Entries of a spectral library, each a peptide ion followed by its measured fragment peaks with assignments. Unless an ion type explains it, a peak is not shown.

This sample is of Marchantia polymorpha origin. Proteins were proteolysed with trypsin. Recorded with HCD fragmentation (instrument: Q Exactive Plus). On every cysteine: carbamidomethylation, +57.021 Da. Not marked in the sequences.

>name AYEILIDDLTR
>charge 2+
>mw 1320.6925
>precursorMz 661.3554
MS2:
102.0553 | 0.031 [imm. E]
136.0752 | 0.399 [imm. Y]
175.1182 | 0.097 [y(1)]
197.1280 | 0.049 [LT-H2O internal]
199.1802 | 0.047 [IL-CO internal]
207.1121 | 0.925 [a(2)]
215.1379 | 0.122 [LT internal]
225.1230 | 0.023 [EI-H2O internal]
227.1757 | 0.049 [IL internal]
235.1069 | 0.767 [b(2)]
243.1330 | 0.079 [EI internal]
259.1397 | 0.026 [y(2)-NH3]
265.1165 | 0.022 [YE-CO internal]
276.1651 | 0.039 [y(2)]
293.1118 | 0.119 [YE internal]
338.2053 | 0.041 [EIL-H2O internal]
344.1438 | 0.027 [IDD internal]
356.2158 | 0.041 [EIL internal]
364.1488 | 0.686 [b(3)]
389.2490 | 0.174 [y(3)]
406.1969 | 0.049 [YEI internal]
449.2353 | 0.065 [a(4)]
457.2291 | 0.022 [LIDD internal]
477.2325 | 0.218 [b(4)]
504.2755 | 0.250 [y(4)]
562.3196 | 0.028 [a(5)]
590.3143 | 0.047 [b(5)]
619.3024 | 0.437 [y(5)]
732.3862 | 0.820 [y(6)]
845.4691 | 1.000 [y(7)]
958.5539 | 0.475 [y(8)]
1069.5801 | 0.054 [y(9)-H2O]
1087.5956 | 0.350 [y(9)]
END
How sure: confident, 99%

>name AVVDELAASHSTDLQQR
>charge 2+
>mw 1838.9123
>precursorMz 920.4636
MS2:
143.1176 | 0.194 [a(2)]
171.1124 | 0.325 [b(2)]
175.1184 | 0.308 [y(1)]
270.1805 | 0.145 [b(3)]
303.1794 | 0.093 [y(2)]
344.1432 | 0.122 [VDE internal]
385.2091 | 0.147 [b(4)]
429.1942 | 0.145 [DELA internal]
431.2350 | 0.130 [y(3)]
514.2490 | 0.286 [b(5)]
544.3216 | 0.485 [y(4)]
571.7812 | 0.126 [y(10)^2]
607.2992 | 0.182 [y(11)^2]
627.3340 | 0.191 [b(6)]
654.8368 | 0.102 [y(12)-H2O^2]
663.8415 | 0.157 [y(12)^2]
698.3748 | 0.235 [b(7)]
719.3585 | 0.180 [y(13)-H2O^2]
728.3622 | 0.205 [y(13)^2]
760.3914 | 0.205 [y(6)]
769.4047 | 0.171 [b(8)]
785.8734 | 0.379 [y(14)^2]
835.4062 | 0.378 [y(15)^2]
847.4255 | 0.457 [y(7)]
911.4634 | 0.426 [prec-H2O^2]
911.9480 | 0.334 [prec-NH3^2]
975.4872 | 0.154 [b(10)-H2O]
984.4898 | 0.574 [y(8)]
1071.5155 | 1.000 [y(9)]
1142.5537 | 0.954 [y(10)]
1213.5896 | 0.946 [y(11)]
1296.5953 | 0.193 [b(13)]
1326.6748 | 0.236 [y(12)]
END
How sure: confident, 99%

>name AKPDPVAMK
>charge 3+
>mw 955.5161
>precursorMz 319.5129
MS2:
104.0532 | 0.145 [imm. M]
129.1023 | 1.000 [y(1)-H2O]
130.0863 | 0.478 [y(1)-NH3]
143.1178 | 0.035 [VA-CO internal]
147.1127 | 0.880 [y(1)]
169.1331 | 0.084 [PV-CO internal]
171.1124 | 0.026 [VA internal]
175.0894 | 0.259 [AM-CO internal]
183.1129 | 0.043 [b(2)-NH3]
185.0915 | 0.053 [PD-CO internal]
197.1284 | 0.047 [PV internal]
200.1391 | 0.229 [b(2)]
203.0846 | 0.060 [AM internal]
206.6130 | 0.110 [b(4)^2]
213.0866 | 0.211 [PD internal]
255.1380 | 0.048 [b(5)^2]
260.1422 | 0.058 [y(2)-H2O]
268.1649 | 0.095 [PVA internal]
273.1589 | 0.061 [y(5)^2]
278.1529 | 0.321 [y(2)]
280.1645 | 0.104 [b(3)-NH3]
297.1909 | 0.132 [b(3)]
310.1385 | 0.060 [PDP internal]
341.1801 | 0.025 [KPD internal]
349.1898 | 0.712 [y(3)]
394.2089 | 0.139 [b(4)-H2O]
395.1953 | 0.055 [b(4)-NH3]
412.2185 | 0.494 [b(4)]
438.2332 | 0.041 [KPDP internal]
448.2590 | 0.121 [y(4)]
492.2460 | 0.129 [b(5)-NH3]
509.2694 | 0.197 [b(5)]
545.3118 | 0.097 [y(5)]
END
How sure: confident, 99%

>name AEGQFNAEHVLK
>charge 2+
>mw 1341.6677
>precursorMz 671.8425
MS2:
101.0712 | 0.204 [imm. Q]
102.0550 | 0.229 [imm. E]
120.0804 | 0.260 [imm. F]
129.1022 | 0.628 [y(1)-H2O]
130.0857 | 0.204 [y(1)-NH3]
147.1125 | 0.612 [y(1)]
173.0919 | 0.732 [a(2)]
186.0866 | 0.396 [GQ internal]
201.0863 | 1.000 [b(2)]
260.1972 | 0.282 [y(2)]
386.1651 | 0.177 [b(4)]
479.2603 | 0.189 [y(8)^2]
496.3241 | 0.292 [y(4)]
534.7748 | 0.156 [y(9)-NH3^2]
563.2867 | 0.154 [y(10)-NH3^2]
571.7975 | 0.501 [y(10)^2]
625.3628 | 0.181 [y(5)]
663.3152 | 0.201 [prec-NH3^2]
696.4041 | 0.235 [y(6)]
810.4418 | 0.535 [y(7)]
957.5132 | 0.750 [y(8)]
1142.5823 | 0.461 [y(10)]
END
How sure: confident, 99%

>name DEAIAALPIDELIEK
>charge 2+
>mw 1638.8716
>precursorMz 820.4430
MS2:
129.1020 | 0.060 [y(1)-H2O]
147.1126 | 0.155 [y(1)]
157.1332 | 0.071 [AI-CO internal]
173.0906 | 0.062 [EA-CO internal]
183.1488 | 0.069 [LP-CO internal]
185.1276 | 0.141 [AI internal]
201.0858 | 0.065 [EA internal]
201.1231 | 0.138 [ID-CO internal]
211.1451 | 0.065 [LP internal]
217.0818 | 0.161 [a(2)]
229.1172 | 0.103 [ID internal]
245.0760 | 0.557 [b(2)]
256.1659 | 0.100 [AIA internal]
316.1133 | 1.000 [b(3)]
327.1990 | 0.079 [AIAA internal]
401.2006 | 0.115 [a(4)]
429.1958 | 0.179 [b(4)]
455.2134 | 0.124 [PIDE internal]
500.2313 | 0.161 [b(5)]
568.2920 | 0.177 [PIDEL internal]
571.2708 | 0.216 [b(6)]
631.3635 | 0.085 [y(5)]
681.3784 | 0.127 [PIDELI internal]
956.5284 | 0.763 [y(8)]
1069.6104 | 0.260 [y(9)]
1140.6450 | 0.295 [y(10)]
1211.6901 | 0.486 [y(11)]
END
How sure: confident, 99%